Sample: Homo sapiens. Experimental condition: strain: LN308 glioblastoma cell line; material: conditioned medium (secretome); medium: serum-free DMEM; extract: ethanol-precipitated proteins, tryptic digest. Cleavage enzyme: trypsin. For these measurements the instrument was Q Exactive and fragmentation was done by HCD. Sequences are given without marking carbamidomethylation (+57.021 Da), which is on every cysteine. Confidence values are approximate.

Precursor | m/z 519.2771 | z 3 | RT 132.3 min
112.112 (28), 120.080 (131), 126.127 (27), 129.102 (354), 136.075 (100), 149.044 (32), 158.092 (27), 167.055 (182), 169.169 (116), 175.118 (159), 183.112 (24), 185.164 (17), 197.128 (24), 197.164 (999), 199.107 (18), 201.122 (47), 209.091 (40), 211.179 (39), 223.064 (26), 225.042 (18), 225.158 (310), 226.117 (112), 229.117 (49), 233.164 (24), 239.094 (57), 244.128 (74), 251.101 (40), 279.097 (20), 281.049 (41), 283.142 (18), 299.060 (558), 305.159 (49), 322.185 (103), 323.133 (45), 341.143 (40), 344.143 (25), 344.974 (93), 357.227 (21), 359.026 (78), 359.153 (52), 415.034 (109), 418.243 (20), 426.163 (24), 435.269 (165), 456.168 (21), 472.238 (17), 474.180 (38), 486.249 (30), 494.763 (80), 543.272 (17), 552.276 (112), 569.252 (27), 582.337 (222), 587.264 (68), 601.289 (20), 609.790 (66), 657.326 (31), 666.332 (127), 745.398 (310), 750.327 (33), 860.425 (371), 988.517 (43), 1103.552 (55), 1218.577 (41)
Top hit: [Delta:H(2)C(2)]-VVLDDKDYFLFR (fairly high)
Calculated mass: 1554.8082 Da; Error: +0.8 ppm; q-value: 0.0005; Source protein: 10 kDa heat shock protein, mitochondrial (HSPE1, P61604); Protein positions: 81-92; Protein's organism: Homo sapiens; Neutral mass: 1554.809 Da
Ions assigned: 175.12: y1; 322.19: y2; 435.27: y3; 582.34: y4; 745.40: y5; 860.43: y6; 988.52: y7; 494.76: y7^2; 1103.55: y8; 552.28: y8^2; 1218.58: y9; 609.79: y9^2; 666.33: y10^2; 225.16: b2; 158.09: y1-NH3; 305.16: y2-NH3; 418.24: y3-NH3; 486.25: y7-NH3^2; 543.27: y8-H2O^2; 657.33: y10-H2O^2; 197.16: a2; 201.12: internal LD-CO; 229.12: internal LD; 244.13: internal DK; 251.10: internal DY-CO; 279.10: internal DY; 344.14: internal LDD; 359.15: internal DDK; 426.16: internal DYF; 472.24: internal LDDK; 474.18: internal DDKD; 120.08: immonium F; 136.08: immonium Y